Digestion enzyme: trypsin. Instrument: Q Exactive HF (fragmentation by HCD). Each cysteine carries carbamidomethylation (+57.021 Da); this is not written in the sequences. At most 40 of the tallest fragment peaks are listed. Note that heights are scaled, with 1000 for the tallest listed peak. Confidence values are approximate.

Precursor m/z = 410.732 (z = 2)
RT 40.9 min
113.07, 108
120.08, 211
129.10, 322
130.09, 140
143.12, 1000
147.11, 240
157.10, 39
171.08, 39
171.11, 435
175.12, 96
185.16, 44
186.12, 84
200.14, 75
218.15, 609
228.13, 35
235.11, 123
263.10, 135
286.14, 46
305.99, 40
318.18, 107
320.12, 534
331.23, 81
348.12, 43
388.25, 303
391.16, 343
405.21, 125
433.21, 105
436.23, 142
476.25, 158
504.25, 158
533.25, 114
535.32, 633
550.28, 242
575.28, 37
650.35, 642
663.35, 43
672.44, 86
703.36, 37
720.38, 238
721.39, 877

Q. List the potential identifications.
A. VADFGIAK - 99%

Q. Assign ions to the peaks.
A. 120.08 (imm(F)); 129.10 (y1-H2O+); 130.09 (y1-NH3+); 143.12 (a2+); 147.11 (y1+); 171.11 (b2+); 200.14 (y2-H2O+); 218.15 (y2+); 235.11 (DF-CO internal); 263.10 (DF internal); 286.14 (b3+); 318.18 (FGI internal); 320.12 (DFG internal); 331.23 (y3+); 388.25 (y4+); 391.16 (ADFG internal); 405.21 (a4+); 433.21 (b4+); 535.32 (y5+); 650.35 (y6+); 721.39 (y7+)

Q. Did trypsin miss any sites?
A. Missed cleavages: none.

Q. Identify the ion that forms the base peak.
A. The signal at m/z 143.12 corresponds to a2+, namely the first 2 residues (VA), charge 1+, minus CO.

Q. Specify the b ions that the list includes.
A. b2, b3 and b4.

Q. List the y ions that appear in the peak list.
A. y1, y2, y3, y4, y5, y6 and y7.